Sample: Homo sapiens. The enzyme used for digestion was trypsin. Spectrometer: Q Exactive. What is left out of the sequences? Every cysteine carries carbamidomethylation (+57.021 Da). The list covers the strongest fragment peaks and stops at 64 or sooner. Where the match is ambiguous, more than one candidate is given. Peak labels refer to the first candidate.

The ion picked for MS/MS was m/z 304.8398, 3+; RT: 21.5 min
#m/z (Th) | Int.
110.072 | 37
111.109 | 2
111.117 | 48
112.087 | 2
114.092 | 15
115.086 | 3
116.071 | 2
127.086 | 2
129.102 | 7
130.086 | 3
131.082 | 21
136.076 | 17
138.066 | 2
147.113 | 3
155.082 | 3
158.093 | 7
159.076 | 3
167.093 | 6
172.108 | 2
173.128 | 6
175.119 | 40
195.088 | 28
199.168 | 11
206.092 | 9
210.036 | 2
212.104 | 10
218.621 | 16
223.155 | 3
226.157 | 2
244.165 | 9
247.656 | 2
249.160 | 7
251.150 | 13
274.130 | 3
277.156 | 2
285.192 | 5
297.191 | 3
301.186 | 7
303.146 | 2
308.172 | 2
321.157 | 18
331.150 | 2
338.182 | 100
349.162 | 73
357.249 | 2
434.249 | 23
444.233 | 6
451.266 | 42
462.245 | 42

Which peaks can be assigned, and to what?
175.119: y1 | 338.182: y2 | 451.266: y3 | 195.088: b2 | 349.162: b4 | 462.245: b5 | 158.093: y1-NH3 | 321.157: y2-NH3 | 274.130: b3-H2O | 331.150: b4-H2O | 444.233: b5-H2O | 167.093: a2 | 434.249: a5 | 127.086: int(GP-CO) | 155.082: int(GP) | 212.104: int(GPG) | 249.160: int(IY-CO) | 277.156: int(IY) | 110.072: immonium H | 112.087: immonium R-NH3 | 136.076: immonium Y

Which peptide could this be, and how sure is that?
HGPGLIYR (very high)

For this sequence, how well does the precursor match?
The error is -0.2 ppm, given a calculated m/z of 304.8399.

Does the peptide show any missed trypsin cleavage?
None present.

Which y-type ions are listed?
y1, y2 and y3.

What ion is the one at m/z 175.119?
m/z 175.119 represents y1, namely the last residue (R), charge 1+.